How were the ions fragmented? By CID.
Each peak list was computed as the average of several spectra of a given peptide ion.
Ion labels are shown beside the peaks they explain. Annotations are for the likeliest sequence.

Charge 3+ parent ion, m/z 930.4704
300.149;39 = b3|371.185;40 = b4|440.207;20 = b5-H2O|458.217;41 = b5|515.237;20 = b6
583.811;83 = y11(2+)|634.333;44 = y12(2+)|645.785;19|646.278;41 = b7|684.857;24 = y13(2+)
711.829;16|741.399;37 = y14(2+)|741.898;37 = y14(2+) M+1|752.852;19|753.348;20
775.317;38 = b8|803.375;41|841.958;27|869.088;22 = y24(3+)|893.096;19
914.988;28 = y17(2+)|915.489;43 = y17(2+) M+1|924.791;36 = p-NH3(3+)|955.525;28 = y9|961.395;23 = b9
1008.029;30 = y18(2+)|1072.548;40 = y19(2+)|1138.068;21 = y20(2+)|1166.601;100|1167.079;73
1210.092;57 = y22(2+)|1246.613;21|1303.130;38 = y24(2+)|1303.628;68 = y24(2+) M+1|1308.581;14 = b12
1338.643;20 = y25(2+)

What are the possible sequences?
IADASGMEWFSIITTPNPVFSHLAGK (secure)